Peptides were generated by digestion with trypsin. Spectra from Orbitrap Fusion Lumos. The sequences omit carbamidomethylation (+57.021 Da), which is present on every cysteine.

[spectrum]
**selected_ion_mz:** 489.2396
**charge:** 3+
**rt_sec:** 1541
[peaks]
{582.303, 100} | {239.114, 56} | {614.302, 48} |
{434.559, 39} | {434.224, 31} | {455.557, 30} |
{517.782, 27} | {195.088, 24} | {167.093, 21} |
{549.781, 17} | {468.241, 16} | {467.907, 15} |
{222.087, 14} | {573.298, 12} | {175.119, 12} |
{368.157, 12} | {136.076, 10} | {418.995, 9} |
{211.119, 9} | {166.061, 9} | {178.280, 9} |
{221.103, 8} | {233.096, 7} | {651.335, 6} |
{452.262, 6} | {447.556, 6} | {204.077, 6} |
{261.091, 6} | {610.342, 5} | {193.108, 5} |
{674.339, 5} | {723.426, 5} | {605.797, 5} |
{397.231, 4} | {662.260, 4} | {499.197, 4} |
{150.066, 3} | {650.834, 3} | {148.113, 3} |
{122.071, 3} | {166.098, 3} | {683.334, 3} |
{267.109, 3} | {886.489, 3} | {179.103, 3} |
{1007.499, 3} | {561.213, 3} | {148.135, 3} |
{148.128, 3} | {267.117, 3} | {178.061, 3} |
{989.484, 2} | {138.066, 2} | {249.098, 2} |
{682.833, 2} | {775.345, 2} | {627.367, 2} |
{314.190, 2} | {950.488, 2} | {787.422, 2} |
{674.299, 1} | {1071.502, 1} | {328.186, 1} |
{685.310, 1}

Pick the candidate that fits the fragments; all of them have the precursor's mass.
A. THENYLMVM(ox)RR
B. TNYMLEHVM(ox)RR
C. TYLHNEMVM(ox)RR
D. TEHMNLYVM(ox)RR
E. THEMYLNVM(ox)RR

E fits best.

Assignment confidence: very strong
Assignments:
175.119 y1 +R
549.781 y8 2+
614.302 y9 2+ +E
682.833 y10 2+ +H
455.557 y10 3+
239.114 b2 +TH
368.157 b3 +E
499.197 b4 +M
662.260 b5 +Y
775.345 b6 +L
627.367 y5-CH4SO
674.339 y5-NH3
787.422 y6-NH3
950.488 y7-NH3
517.782 y8-CH4SO 2+
582.303 y9-CH4SO 2+
650.834 y10-CH4SO 2+
221.103 b2-H2O
211.119 a2
467.907 p-CH4SO 3+
561.213 HEMY internal
136.076 immonium Y
468.241 p-CH4SO 3+ isotope
683.334 y10 2+ isotope